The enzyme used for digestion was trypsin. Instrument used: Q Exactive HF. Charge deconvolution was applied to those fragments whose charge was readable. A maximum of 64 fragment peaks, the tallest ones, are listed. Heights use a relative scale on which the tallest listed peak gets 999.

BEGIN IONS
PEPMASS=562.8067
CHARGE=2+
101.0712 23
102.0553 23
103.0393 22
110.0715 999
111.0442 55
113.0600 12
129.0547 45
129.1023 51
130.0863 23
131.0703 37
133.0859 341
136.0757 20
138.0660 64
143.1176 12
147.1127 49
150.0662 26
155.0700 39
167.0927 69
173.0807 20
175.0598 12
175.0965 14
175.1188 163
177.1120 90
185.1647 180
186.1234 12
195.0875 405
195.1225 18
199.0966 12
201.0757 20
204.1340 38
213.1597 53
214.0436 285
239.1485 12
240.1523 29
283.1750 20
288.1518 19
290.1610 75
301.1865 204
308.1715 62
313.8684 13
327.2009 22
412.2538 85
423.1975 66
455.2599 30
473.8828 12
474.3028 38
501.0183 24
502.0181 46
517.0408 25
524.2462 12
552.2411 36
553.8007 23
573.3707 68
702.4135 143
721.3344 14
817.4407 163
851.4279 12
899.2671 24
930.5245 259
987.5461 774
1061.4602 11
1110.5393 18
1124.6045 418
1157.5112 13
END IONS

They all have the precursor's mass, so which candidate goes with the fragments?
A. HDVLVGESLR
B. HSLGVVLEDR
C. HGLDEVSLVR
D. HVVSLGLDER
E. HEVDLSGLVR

Best fit: C

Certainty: 0.99
Labelled peaks:
102.0553 → immonium E
110.0715 → immonium H
167.0927 → a2
175.1188 → y1
185.1647 → internal-LV-CO
195.0875 → b2
213.1597 → internal-LV
290.1610 → b3-H2O
308.1715 → b3
423.1975 → b4
474.3028 → y4
524.2462 → a5
552.2411 → b5
553.8007 → p-H2O^2+
573.3707 → y5
702.4135 → y6
817.4407 → y7
851.4279 → b8
930.5245 → y8
987.5461 → y9
1124.6045 → p